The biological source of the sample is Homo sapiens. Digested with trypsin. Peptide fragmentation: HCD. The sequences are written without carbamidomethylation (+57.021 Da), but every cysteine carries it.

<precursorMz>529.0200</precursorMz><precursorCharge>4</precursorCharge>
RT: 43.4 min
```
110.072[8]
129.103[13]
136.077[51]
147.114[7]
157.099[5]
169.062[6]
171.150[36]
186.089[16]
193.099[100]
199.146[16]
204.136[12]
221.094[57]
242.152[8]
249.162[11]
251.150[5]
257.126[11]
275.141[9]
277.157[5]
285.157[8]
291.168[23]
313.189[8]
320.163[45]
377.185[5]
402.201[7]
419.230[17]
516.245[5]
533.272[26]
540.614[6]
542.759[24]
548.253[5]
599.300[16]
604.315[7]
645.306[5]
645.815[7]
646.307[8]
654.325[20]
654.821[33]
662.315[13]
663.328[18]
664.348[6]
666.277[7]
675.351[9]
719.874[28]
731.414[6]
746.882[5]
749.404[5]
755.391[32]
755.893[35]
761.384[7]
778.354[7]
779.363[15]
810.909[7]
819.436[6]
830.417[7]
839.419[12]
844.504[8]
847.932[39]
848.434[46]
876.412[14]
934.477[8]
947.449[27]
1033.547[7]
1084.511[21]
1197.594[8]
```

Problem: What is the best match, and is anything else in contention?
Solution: GYVVGQALQLHADVENQSGK (confidence 0.90)

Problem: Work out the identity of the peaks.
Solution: {"H immonium": 110.072, "y1-H2O+": 129.103, "Y immonium": 136.077, "y1+": 147.114, "VG internal": 157.099, "VV-CO internal": 171.150, "GQ internal": 186.089, "a2+": 193.099, "VV internal": 199.146, "y2+": 204.136, "b2+": 221.094, "LQ internal": 242.152, "LH internal": 251.150, "GQA internal": 257.126, "VGQ internal": 285.157, "y3+": 291.168, "QAL internal": 313.189, "b3+": 320.163, "y4-NH3+": 402.201, "b4+": 419.230, "y5-NH3+": 516.245, "y5+": 533.272, "y10++": 542.759, "y11++": 599.300, "b6+": 604.315, "y12-H2O++": 654.325, "y12-NH3++": 654.821, "y6+": 662.315, "y12++": 663.328, "b7+": 675.351, "y13++": 719.874, "y14-NH3++": 746.882, "y14++": 755.391, "y14++ iso1": 755.893, "y7+": 761.384, "y15-NH3++": 810.909, "b16-NH3++": 839.419, "b16++": 847.932, "b16++ iso1": 848.434, "y8+": 876.412, "y9+": 947.449, "y10+": 1084.511, "y11+": 1197.594}

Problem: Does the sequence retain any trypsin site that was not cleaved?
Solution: Missed cleavages: none.

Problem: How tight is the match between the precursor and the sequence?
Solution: The m/z should be 529.0223 in theory, so the error is -4.3 ppm.

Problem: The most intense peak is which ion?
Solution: m/z 193.099 is assigned as a2+, that is, the first 2 residues (GY), charge 1+, minus CO.